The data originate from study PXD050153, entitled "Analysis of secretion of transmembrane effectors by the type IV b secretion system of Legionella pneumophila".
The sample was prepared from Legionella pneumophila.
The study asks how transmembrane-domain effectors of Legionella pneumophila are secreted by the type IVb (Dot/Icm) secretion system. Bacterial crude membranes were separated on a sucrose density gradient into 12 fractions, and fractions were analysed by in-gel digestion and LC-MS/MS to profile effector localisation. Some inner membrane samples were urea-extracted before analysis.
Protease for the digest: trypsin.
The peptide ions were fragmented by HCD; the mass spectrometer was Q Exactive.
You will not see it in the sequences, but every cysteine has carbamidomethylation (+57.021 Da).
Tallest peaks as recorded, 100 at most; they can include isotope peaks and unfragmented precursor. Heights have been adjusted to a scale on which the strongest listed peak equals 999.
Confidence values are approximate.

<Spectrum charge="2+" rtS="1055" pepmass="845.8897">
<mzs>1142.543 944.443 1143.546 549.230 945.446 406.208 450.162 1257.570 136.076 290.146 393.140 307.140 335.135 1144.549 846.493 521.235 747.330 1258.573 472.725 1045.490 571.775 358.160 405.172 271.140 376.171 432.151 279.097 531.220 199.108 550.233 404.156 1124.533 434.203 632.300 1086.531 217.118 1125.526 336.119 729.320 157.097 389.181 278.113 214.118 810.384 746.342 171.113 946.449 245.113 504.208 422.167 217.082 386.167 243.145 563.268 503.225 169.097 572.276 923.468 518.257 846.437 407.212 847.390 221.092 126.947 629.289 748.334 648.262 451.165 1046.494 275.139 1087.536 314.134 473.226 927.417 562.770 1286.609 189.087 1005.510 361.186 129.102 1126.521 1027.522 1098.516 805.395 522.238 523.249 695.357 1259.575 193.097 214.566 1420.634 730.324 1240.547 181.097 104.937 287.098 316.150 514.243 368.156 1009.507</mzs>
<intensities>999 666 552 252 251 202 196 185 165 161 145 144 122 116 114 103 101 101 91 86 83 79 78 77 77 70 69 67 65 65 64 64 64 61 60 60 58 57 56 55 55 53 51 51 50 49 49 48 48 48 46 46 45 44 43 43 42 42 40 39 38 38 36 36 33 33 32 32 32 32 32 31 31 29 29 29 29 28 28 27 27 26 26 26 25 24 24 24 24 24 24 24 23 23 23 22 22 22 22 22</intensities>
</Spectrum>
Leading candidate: VGGGYDPTPTNNIDRD (99%)
Share of listed intensity explained: 76% | Specificity: one end was not made by the enzyme
Fragment ions: 1142.543 [y10+]; 944.443 [y8+]; 1143.546 [y10+ isotope]; 549.230 [b6+]; 945.446 [y8+ isotope]; 406.208 [a5+]; 1257.570 [y11+]; 136.076 [immonium Y]; 290.146 [y2+]; 393.140 [int GGYD]; 335.135 [int GGGY]; 1144.549 [y10+ 2nd isotope]; 521.235 [a6+]; 747.330 [b8+]; 1258.573 [y11+ isotope]; 472.725 [y8++]; 1045.490 [y9+]; 571.775 [y10++]; 405.172 [y3+]; 271.140 [b4+]; 279.097 [int YD]; 531.220 [b6-H2O+]; 199.108 [int PT]; 550.233 [b6+ isotope]; 1124.533 [y10-H2O+]; 434.203 [b5+]; 632.300 [y5+]; 336.119 [int GYD]; 729.320 [b8-H2O+]; 157.097 [b2+]; 278.113 [int GGY]; 214.118 [b3+]; 746.342 [y6+]; 171.113 [int PT-CO]; 946.449 [y8+ 2nd isotope]; 243.145 [a4+]; 563.268 [y10-NH3++]; 572.276 [y10++ isotope]; 518.257 [y4+]; 407.212 [a5+ isotope]; 221.092 [int GY]; 629.289 [y11++]; 748.334 [b8+ isotope]; 1046.494 [y9+ isotope]; 314.134 [int DPT]; 473.226 [y8++ isotope]; 927.417 [b10-H2O+]; 562.770 [y10-H2O++]; 1286.609 [b13+]; 129.102 [a2+]; 522.238 [a6+ isotope]; 523.249 [y9++]; 1259.575 [y11+ 2nd isotope]; 193.097 [int GY-CO]; 1420.634 [y12+]; 730.324 [b8-H2O+ isotope]; 1240.547 [y11-NH3+]; 181.097 [int PT-H2O]; 514.243 [y9-H2O++]